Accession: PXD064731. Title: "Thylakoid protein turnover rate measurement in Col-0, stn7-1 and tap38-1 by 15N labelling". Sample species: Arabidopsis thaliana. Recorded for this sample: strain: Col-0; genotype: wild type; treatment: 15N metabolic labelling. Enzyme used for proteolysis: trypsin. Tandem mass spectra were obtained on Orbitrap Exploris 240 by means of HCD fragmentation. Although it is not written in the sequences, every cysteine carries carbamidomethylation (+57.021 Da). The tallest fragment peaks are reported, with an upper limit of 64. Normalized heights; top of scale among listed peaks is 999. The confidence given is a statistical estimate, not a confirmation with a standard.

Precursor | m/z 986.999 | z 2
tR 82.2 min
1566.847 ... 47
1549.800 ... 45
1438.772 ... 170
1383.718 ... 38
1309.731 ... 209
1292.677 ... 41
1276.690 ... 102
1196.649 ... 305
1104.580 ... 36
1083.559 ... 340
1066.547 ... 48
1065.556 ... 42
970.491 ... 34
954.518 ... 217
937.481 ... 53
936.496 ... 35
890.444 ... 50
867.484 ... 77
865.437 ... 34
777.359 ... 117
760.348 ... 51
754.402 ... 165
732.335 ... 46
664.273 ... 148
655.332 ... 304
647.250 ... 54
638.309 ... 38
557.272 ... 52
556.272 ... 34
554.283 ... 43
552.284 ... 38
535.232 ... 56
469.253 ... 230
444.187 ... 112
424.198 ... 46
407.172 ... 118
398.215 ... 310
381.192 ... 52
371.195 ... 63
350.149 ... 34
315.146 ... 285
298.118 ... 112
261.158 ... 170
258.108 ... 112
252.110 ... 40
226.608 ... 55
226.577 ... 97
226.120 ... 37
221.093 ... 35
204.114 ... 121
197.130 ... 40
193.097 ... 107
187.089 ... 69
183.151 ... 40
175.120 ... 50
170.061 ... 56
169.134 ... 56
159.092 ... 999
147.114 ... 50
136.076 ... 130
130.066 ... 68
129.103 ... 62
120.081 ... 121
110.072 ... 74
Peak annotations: 147.11: y1 +K | 261.16: y2 +N | 398.22: y3 +H | 469.25: y4 +A | 655.33: y5 +W | 754.40: y6 +V | 867.48: y7 +I | 954.52: y8 +S | 1083.56: y9 +E | 1196.65: y10 +I | 1309.73: y11 +L | 1438.77: y12 +E | 221.09: b2 +GY | 407.17: b3 +W | 535.23: b4 +Q | 664.27: b5 +E | 777.36: b6 +L | 890.44: b7 +I | 129.10: y1-H2O | 381.19: y3-NH3 | 638.31: y5-NH3 | 1065.56: y9-H2O | 1549.80: y13-NH3 | 647.25: b5-NH3 | 193.10: a2 | 252.11: HN internal | 258.11: QE internal | 315.15: WQ internal | 350.15: YW internal | 371.20: QEL internal | 444.19: WQE internal | 557.27: WQEL internal | 110.07: immonium H | 136.08: immonium Y | 159.09: immonium W
Likeliest peptide: GYWQELIESIVWAHNK - near certain, 99%
PTMs: none | Formula: C93H133N23O25 | Monoisotopic mass: 1971.9843 Da | Explained intensity: 77% | Cleavages seen: 14 of 15 | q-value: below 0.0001 | Measured neutral mass: 1971.983 Da | Residues the ladder does not order: G1-Y2